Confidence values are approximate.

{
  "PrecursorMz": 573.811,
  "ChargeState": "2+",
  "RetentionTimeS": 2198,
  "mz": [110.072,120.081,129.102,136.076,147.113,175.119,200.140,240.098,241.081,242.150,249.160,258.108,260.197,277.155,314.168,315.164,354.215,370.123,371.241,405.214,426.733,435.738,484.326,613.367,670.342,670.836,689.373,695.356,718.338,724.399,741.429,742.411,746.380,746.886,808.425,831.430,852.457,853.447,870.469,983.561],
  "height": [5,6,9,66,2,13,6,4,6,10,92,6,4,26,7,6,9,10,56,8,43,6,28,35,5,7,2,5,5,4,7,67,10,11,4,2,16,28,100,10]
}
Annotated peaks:
y1 +R: 175.119
y3 +PV: 371.241
y4 +L: 484.326
y5 +E: 613.367
y6 +Q[Deamidated]: 742.411
y7 +Q: 870.469
y7++: 435.738
y8 +L: 983.561
b2 +YL: 277.155
b3 +Q: 405.214
y3-NH3: 354.215
y6-H2O: 724.399
y7-H2O: 852.457
y7-NH3: 853.447
y7-H2O++: 426.733
a2: 249.160
internal LQ: 242.150
internal QQ[Deamidated]: 258.108
imm Y: 136.076
Rank 1: YLQQ[Deamidated]ELPVR
Probability: 0.98
Modifications: deamidation on Q4 | Molecular formula: C52H83N13O16 | Intensity explained: 83% | Cleavages seen: 7 of 8 | Measured neutral mass: 1145.607 Da

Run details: Source species: Homo sapiens. Proteins were digested with trypsin. The method of fragmentation was HCD.